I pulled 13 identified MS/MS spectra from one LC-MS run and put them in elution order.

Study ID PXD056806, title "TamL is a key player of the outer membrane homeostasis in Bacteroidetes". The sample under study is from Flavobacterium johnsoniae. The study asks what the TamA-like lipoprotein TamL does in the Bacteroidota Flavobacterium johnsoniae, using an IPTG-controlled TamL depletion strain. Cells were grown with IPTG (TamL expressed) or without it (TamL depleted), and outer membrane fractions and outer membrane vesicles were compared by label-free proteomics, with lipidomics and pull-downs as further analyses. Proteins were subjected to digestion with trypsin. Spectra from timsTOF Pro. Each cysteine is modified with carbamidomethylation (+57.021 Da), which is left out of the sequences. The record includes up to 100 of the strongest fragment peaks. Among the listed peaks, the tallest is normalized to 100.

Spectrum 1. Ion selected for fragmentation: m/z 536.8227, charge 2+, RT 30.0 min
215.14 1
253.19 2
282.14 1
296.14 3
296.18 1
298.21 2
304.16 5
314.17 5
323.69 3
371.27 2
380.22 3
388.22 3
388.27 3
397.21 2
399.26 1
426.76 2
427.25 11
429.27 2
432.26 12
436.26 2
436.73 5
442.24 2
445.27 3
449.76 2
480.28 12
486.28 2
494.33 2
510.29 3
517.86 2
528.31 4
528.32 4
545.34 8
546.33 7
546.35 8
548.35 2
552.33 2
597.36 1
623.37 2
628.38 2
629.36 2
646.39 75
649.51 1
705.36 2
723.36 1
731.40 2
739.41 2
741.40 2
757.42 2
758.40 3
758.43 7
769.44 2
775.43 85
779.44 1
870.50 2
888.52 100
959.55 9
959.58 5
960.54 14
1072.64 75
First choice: LAIETIKER
How sure: 99%
Other contenders: none in contention
Backbone bonds with an ion: 8 of 8
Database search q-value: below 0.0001
Peak annotations: 888.52 y7, 775.43 y6, 646.39 y5, 1072.64 precursor, 432.26 y3, 480.28 y8²⁺, 427.25 b4, 959.55 y8, 545.34 y4, 304.16 y2, 528.31 b5, 528.32 y4-NH3, 510.29 b5-H2O, 388.22 y6²⁺, 323.69 y5²⁺, 758.40 y6-NH3, 449.76 b8²⁺, 628.38 y5-H2O, 623.37 b6-H2O, 298.21 b3, 870.50 y7-H2O, 757.42 y6-H2O, 629.36 y5-NH3, 399.26 a4, 215.14 internal TI

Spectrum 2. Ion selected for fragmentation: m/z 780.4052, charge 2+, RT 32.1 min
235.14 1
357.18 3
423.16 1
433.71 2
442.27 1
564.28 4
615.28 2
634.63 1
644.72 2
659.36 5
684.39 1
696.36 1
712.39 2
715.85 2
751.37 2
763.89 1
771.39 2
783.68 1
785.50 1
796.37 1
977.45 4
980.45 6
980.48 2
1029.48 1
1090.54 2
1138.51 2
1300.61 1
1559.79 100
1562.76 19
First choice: NELLLEKDETAER
How sure: 90%
Other contenders: none in contention
Backbone bonds with an ion: 4 of 12
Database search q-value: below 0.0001
Taxon: Flavobacterium johnsoniae
Peak annotations: 1559.79 precursor, 977.45 y8, 357.18 b3, 1090.54 y9, 712.39 b6, 771.39 precursor-H2O²⁺, 684.39 a6

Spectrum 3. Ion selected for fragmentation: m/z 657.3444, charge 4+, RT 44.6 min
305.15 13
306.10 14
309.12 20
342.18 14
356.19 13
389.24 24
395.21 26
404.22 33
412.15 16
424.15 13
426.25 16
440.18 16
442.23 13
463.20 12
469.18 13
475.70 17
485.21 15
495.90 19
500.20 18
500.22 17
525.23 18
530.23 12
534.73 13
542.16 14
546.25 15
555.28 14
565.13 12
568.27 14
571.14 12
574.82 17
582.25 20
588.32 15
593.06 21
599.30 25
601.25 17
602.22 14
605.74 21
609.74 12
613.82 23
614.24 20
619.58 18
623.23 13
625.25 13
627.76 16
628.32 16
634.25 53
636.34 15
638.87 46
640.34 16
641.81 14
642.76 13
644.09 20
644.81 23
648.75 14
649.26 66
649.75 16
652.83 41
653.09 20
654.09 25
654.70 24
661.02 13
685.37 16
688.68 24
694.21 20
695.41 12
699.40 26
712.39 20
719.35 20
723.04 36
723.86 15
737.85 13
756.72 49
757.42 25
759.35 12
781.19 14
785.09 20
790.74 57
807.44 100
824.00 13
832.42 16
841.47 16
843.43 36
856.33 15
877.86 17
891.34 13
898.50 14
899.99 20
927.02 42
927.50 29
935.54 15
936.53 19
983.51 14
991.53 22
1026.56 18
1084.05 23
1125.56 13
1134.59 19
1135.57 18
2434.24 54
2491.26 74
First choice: VGTTTDAQGNYEIKNVKPGTYTIR
How sure: 99%
Other contenders: none in contention
Backbone bonds with an ion: 14 of 23
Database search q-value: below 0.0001
Taxon: Flavobacterium johnsoniae
Peak annotations: 807.44 y7, 2434.24 b23-H2O, 756.72 y20³⁺, 638.87 y11²⁺, 927.02 y16²⁺, 652.83 precursor-H2O⁴⁺, 723.04 y19³⁺, 404.22 y7²⁺, 395.21 y7-H2O²⁺, 389.24 y3, 1084.05 y19²⁺, 593.06 y21⁴⁺, 653.09 precursor-NH3⁴⁺, 1134.59 y20²⁺, 1026.56 y18²⁺, 574.82 y10²⁺, 841.47 y14²⁺, 426.25 y11³⁺, 935.54 y8, 636.34 y5-NH3, 898.50 y15²⁺, 661.02 y17³⁺, 1125.56 y20-H2O²⁺, 442.23 b5-H2O, 463.20 internal QGNY, 695.41 y12²⁺

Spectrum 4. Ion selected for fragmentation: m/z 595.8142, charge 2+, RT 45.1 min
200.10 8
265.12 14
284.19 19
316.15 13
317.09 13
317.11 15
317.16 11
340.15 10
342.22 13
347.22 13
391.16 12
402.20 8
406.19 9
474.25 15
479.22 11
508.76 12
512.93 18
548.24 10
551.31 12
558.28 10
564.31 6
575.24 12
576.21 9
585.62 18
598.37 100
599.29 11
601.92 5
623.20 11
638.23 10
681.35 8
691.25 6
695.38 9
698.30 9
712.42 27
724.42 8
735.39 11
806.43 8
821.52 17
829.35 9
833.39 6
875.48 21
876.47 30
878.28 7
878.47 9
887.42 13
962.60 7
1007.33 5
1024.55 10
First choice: SDLYNPNIVR
How sure: 90%
Other contenders: none in contention
Backbone bonds with an ion: 3 of 9
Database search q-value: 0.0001
Peak annotations: 598.37 y5, 712.42 y6, 875.48 y7, 316.15 b3, 575.24 b5-H2O, 479.22 b4, 695.38 y6-NH3

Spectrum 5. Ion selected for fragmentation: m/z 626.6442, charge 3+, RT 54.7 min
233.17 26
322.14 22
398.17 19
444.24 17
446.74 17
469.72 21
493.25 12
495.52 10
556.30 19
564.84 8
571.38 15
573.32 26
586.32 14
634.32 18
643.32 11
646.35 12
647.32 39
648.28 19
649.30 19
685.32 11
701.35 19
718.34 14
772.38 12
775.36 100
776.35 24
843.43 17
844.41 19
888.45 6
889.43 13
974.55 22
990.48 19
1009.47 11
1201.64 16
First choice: SEKVQEAAFLGAYSYSK
How sure: 90%
Other contenders: none in contention
Backbone bonds with an ion: 7 of 16
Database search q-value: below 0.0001
Peak annotations: 775.36 y7, 990.48 b9, 701.35 b6, 444.24 b4, 843.43 b8, 718.34 y6, 772.38 b7, 888.45 y8

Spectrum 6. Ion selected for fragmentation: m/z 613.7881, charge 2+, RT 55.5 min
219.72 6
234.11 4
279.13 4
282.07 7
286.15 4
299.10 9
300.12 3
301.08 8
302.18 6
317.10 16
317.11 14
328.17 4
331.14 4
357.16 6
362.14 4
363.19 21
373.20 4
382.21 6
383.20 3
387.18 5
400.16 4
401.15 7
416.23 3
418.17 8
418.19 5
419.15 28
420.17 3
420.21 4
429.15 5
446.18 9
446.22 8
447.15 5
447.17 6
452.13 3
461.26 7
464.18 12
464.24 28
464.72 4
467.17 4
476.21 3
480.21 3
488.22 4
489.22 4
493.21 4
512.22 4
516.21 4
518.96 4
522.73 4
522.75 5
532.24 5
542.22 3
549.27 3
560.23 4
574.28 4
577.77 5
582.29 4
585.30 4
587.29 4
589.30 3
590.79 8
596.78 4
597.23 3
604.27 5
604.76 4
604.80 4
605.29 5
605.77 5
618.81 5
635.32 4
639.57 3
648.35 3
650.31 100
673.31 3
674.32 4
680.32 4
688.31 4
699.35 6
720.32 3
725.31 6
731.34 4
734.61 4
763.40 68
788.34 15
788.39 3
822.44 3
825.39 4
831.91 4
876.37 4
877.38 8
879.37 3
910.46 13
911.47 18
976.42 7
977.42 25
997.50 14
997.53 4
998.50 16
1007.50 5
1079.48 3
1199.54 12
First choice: DNSFIWTSEK
How sure: 99%
Other contenders: none in contention
Backbone bonds with an ion: 6 of 9
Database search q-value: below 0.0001
Peak annotations: 650.31 y5, 763.40 y6, 464.24 y4, 363.19 y3, 998.50 y8 iso1, 317.11 b3, 997.50 y8, 910.46 y7, 464.18 b4, 299.10 b3-H2O, 446.22 y4-H2O, 382.21 y6²⁺, 447.15 b4-NH3, 560.23 b5-NH3, 373.20 y6-H2O²⁺

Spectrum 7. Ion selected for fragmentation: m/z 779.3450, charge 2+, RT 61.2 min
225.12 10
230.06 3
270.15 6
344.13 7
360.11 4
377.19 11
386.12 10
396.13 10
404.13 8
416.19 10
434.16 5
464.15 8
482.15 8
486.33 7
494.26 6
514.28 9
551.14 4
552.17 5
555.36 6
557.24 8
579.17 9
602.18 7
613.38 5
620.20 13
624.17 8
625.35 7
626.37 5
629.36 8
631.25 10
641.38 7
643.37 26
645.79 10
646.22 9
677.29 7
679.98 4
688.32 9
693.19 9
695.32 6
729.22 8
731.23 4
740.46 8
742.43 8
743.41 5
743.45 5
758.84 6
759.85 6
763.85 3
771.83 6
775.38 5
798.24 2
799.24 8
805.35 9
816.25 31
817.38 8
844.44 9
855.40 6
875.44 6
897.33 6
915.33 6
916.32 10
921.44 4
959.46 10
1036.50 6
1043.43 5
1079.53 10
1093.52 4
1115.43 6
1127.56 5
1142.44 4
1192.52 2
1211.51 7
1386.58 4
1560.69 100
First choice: ELVTSLVSCSSCES
How sure: 90%
Other contenders: none in contention
Backbone bonds with an ion: 5 of 13
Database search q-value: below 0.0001
Taxon: Flavobacterium johnsoniae
Peak annotations: 816.25 y7, 643.37 b6, 225.12 b2-H2O, 464.15 y4-H2O, 742.43 b7, 482.15 y4, 729.22 y6, 625.35 b6-H2O, 1115.43 y10, 798.24 y7-H2O

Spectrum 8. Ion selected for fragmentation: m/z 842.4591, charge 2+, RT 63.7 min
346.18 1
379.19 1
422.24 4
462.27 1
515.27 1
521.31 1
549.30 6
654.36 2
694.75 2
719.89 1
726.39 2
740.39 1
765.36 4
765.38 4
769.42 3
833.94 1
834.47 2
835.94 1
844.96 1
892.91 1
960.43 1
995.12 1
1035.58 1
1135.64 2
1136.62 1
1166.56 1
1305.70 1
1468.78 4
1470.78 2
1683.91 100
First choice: SKYAVTDLFRDVAAK
How sure: 90%
Other contenders: none in contention
Backbone bonds with an ion: 5 of 14
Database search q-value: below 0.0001
Taxon: Flavobacterium johnsoniae
Peak annotations: 1683.91 precursor, 549.30 b5, 1468.78 y13, 765.38 b7, 769.42 b14²⁺, 726.39 y13-NH3²⁺, 521.31 a5, 1305.70 y12, 833.94 precursor-NH3²⁺

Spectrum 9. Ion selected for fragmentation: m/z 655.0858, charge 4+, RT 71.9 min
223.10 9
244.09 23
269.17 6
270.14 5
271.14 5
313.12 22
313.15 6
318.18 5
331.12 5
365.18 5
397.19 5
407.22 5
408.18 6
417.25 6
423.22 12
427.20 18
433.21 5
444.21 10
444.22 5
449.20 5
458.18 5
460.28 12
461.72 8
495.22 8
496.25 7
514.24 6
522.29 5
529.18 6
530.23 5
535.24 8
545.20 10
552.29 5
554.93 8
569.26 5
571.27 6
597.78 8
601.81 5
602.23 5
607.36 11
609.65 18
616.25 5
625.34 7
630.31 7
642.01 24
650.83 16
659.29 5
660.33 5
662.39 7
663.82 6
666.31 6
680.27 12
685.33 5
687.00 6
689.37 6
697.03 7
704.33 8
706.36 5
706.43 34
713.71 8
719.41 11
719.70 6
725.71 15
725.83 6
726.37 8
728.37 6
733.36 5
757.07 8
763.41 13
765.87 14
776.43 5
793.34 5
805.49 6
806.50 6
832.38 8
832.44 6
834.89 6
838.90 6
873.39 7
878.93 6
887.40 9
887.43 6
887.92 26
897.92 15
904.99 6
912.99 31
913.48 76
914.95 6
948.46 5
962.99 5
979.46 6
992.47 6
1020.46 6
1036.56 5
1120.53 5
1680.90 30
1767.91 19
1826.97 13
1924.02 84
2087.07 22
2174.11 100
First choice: DGASISYVGSDENIKEFVVFANKK
How sure: 99%
Other contenders: none in contention
Backbone bonds with an ion: 12 of 23
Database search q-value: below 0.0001
Taxon: Flavobacterium johnsoniae
Peak annotations: 2174.11 y19, 1924.02 y17, 706.43 y6, 912.99 y16²⁺, 1680.90 y14, 642.01 y17³⁺, 244.09 b3, 313.12 b4-H2O, 2087.07 y18, 1767.91 y15, 650.83 precursor-NH3⁴⁺, 897.92 b17-H2O²⁺, 460.28 y4, 607.36 y5, 444.21 b5, 832.38 b9-H2O, 806.50 y7 iso1, 832.44 y14-NH3²⁺, 805.49 y7, 269.17 y7³⁺, 417.25 internal VVFA, 331.12 b4, 318.18 internal VFA

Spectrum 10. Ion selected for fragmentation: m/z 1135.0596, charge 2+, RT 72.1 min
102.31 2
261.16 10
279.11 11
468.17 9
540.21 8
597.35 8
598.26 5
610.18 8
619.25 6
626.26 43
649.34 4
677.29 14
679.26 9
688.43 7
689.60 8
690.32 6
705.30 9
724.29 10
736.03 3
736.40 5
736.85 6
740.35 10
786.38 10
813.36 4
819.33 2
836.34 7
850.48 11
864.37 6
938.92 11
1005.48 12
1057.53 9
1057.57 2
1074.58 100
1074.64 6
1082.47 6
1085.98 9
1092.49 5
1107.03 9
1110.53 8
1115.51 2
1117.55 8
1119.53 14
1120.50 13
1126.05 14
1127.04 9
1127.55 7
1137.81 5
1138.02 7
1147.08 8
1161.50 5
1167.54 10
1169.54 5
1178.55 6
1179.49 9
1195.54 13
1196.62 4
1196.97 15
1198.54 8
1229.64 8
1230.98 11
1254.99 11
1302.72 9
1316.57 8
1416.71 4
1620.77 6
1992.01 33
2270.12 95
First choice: NYSNFLNNDIPQISSSTNIK
How sure: 90%
Other contenders: none in contention
Backbone bonds with an ion: 7 of 19
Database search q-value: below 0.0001
Taxon: Flavobacterium johnsoniae
Peak annotations: 1074.58 y10, 626.26 b5, 1992.01 y18, 1126.05 precursor-H2O²⁺, 1195.54 b10, 1167.54 a10, 1057.53 y10-NH3, 836.34 b7-NH3, 1082.47 b9, 1620.77 b14, 598.26 a5, 736.40 y7, 649.34 y6, 1416.71 y13

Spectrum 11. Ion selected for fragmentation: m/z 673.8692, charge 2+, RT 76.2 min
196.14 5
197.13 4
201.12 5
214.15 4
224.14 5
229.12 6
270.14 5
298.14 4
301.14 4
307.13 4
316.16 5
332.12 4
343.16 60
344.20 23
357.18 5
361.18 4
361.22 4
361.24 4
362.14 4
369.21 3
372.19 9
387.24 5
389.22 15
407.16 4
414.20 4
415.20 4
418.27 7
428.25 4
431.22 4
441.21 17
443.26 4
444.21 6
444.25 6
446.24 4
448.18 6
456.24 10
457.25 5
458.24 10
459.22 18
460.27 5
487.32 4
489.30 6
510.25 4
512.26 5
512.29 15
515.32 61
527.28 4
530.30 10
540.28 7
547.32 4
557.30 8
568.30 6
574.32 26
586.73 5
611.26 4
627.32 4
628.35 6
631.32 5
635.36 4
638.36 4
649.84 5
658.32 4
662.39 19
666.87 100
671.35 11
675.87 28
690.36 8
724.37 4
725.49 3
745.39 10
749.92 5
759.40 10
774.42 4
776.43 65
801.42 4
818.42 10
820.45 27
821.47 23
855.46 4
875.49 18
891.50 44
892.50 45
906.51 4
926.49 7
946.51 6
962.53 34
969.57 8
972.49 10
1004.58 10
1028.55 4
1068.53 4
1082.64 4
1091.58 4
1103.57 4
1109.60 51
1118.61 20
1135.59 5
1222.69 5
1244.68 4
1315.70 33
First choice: DINIAFVNELAK
How sure: 99%
Other contenders: none in contention
Backbone bonds with an ion: 6 of 11
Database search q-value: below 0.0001
Peak annotations: 343.16 b3, 892.50 y8 iso1, 891.50 y8, 820.45 y7, 574.32 y5, 1118.61 y10, 1004.58 y9, 456.24 b4, 557.30 y5-NH3, 229.12 b2, 460.27 y4, 428.25 a4, 446.24 y8²⁺, 527.28 b5, 510.25 b5-NH3

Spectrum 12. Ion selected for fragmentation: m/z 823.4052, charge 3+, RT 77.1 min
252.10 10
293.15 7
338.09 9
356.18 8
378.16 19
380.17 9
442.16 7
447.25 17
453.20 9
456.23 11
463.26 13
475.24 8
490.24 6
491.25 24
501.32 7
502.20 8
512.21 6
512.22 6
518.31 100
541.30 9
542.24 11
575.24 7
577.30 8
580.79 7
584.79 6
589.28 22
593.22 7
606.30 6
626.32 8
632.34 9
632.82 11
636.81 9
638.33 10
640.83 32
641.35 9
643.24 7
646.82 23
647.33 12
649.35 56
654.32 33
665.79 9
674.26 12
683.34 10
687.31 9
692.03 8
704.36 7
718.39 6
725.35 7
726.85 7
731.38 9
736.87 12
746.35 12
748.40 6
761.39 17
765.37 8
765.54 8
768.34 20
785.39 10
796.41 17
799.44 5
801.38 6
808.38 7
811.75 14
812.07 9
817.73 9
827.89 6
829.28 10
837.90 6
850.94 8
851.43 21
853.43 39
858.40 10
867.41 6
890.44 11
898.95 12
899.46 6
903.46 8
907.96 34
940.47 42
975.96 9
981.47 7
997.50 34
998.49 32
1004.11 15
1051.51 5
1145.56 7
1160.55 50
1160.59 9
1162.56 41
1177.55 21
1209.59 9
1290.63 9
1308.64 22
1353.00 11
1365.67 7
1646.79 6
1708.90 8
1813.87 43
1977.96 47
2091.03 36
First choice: YDVLYNPDKSLYGSGFMPFVR
How sure: 99%
Other contenders: none in contention
Backbone bonds with an ion: 11 of 20
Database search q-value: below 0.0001
Taxon: Flavobacterium johnsoniae
Peak annotations: 518.31 y4, 649.35 y5, 1160.55 y10, 1977.96 y17, 940.47 y8, 853.43 y7, 2091.03 y18, 907.96 y16²⁺, 997.50 y9, 654.32 b5, 491.25 b4, 589.28 b10-H2O²⁺, 1308.64 b11, 1177.55 b10-H2O, 768.34 b6, 378.16 b3, 796.41 y6, 463.26 a4, 898.95 y16-H2O²⁺, 817.73 precursor-NH3³⁺, 1290.63 b11-H2O, 975.96 b17²⁺, 475.24 internal MPFV, 626.32 a5, 850.94 y15²⁺, 580.79 y10²⁺, 808.38 b14²⁺, 704.36 internal PDKSLY, 827.89 b15-H2O²⁺, 490.24 y9-H2O²⁺

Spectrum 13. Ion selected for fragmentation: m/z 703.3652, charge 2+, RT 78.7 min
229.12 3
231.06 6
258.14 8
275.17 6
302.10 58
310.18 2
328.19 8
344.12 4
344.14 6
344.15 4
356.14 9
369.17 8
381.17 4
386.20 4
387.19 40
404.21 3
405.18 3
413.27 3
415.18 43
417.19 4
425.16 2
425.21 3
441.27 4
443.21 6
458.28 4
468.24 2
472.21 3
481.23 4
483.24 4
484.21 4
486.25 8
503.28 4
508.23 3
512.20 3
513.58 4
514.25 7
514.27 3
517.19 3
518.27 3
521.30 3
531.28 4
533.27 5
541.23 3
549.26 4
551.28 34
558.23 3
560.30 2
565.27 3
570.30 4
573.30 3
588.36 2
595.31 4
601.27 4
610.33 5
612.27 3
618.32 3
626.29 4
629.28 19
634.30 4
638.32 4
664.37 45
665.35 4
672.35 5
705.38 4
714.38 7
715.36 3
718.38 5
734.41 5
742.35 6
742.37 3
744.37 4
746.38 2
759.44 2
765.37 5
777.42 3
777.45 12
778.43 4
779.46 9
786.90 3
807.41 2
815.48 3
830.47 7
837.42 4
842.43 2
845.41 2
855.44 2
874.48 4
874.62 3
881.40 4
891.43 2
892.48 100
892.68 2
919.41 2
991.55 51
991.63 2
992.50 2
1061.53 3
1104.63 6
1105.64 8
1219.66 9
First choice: ADDLVDIIFEQK
How sure: 99%
Other contenders: none in contention
Backbone bonds with an ion: 9 of 11
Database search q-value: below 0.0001
Peak annotations: 892.48 y7, 302.10 b3, 991.55 y8, 664.37 y5, 415.18 b4, 387.19 y3-NH3, 551.28 y4, 629.28 b6, 777.45 y6, 1219.66 y10, 1105.64 y9 iso1, 328.19 internal DLV, 258.14 y2-NH3, 486.25 a5, 514.25 b5, 275.17 y2, 742.35 b7, 443.21 internal DDLV, 1104.63 y9, 533.27 y4-H2O, 610.33 y10²⁺, 344.15 internal DDL, 441.27 internal LVDI, 503.28 internal IIFE, 874.48 y7-H2O, 837.42 b8-H2O, 386.20 y3-H2O, 229.12 internal DL, 404.21 y3, 855.44 b8, 759.44 y6-H2O